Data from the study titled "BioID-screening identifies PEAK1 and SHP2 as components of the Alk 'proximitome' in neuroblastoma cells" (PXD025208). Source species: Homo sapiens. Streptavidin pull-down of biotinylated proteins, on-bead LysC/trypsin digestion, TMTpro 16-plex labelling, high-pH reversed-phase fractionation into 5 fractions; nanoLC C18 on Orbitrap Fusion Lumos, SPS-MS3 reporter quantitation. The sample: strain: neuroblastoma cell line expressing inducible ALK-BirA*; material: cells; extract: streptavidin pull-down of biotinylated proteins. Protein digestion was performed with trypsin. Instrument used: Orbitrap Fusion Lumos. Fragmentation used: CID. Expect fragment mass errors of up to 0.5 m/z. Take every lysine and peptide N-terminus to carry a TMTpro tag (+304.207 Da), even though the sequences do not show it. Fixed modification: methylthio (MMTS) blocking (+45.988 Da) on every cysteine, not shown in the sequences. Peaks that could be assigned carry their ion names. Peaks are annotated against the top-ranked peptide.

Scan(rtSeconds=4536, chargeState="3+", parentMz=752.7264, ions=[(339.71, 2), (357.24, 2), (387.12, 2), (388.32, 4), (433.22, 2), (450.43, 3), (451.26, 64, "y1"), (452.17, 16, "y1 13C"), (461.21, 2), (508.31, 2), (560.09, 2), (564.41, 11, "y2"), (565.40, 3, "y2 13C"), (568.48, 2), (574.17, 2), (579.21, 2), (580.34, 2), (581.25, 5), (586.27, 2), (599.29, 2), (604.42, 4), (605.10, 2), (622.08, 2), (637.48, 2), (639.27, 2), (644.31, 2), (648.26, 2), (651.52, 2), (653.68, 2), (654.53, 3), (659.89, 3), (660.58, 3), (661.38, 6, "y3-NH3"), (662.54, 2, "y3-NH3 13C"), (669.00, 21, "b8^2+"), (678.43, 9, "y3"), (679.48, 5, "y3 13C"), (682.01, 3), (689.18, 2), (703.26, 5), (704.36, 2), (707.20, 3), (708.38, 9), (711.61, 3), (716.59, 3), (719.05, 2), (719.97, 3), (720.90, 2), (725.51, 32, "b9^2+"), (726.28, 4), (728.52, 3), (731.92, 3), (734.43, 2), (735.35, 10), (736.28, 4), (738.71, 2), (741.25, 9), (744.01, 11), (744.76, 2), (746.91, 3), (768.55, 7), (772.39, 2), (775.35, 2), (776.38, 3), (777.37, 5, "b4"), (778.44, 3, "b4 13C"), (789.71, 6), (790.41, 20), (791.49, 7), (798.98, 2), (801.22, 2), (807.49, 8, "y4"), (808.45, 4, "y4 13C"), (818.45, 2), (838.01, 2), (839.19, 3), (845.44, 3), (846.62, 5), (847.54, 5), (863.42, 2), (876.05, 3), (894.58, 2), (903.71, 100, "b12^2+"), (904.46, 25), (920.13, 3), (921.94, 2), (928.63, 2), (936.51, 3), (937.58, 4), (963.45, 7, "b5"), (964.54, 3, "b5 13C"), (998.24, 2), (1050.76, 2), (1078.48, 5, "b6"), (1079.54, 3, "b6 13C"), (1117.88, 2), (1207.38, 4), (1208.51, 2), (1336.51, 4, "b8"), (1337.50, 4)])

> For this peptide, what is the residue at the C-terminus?
Lysine (K).

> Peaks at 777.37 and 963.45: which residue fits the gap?
Subtraction gives 186.08, which matches the residue mass of tryptophan (W) (186.08).

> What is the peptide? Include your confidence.
#1 QTNEWDEEIENLK [0.99]